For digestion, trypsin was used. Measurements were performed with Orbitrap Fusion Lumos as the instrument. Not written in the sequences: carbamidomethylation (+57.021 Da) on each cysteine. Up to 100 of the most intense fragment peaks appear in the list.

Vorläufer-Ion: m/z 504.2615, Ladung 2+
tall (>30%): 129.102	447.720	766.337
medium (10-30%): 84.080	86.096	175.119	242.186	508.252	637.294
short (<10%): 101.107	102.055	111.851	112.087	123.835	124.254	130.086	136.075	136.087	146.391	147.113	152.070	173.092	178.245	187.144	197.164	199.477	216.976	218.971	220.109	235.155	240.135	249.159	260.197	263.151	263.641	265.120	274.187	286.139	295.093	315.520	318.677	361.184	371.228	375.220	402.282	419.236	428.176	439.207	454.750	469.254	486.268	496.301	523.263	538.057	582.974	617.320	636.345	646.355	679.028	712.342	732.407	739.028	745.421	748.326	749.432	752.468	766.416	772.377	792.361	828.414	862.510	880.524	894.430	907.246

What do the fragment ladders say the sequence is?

In neutral form, the 2+ precursor at m/z 504.2615 has a mass of 1006.508 Da.

y series read C-terminus first; origin at water plus a proton (19.018):
y1 175.119: +156.101 = R
y(n) 361.184: +186.065 = a gap that may be W, or A + D, or E + G (this step gives no order)
y(n) 508.252: +147.068 = F
y(n) 637.294: +129.042 = E
y(n) 766.337: +129.043 = E
y(n) 894.430: +128.093 = K
Going from the last y ion to the whole peptide (MH+): 113.09 = L/I

b fragments, read from the N-terminus, starting with one proton (1.007):
b2 242.186: +241.179 = a gap that may be K + L/I (this step gives no order)
b3 371.228: +129.042 = E

From these steps alone: LKEEF[186.065]R. L is written for L/I.

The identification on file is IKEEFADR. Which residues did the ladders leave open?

The gap of 186.065 is AD, calculated 186.064.
Peptide mass: 1006.508 Da (calculated).

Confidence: confident
Assignments: K-NH3 immonium = 84.080, L/I immonium = 86.096, K immonium = 101.107, E immonium = 102.055, R-NH3 immonium = 112.087, y1 = 175.119, b2 = 242.186, y3 = 361.184, b3 = 371.228, y7-NH3 2+ = 439.207, y7 2+ = 447.720, y4 = 508.252, y5 = 637.294, y6-H2O = 748.326, y6 = 766.337, y7 = 894.430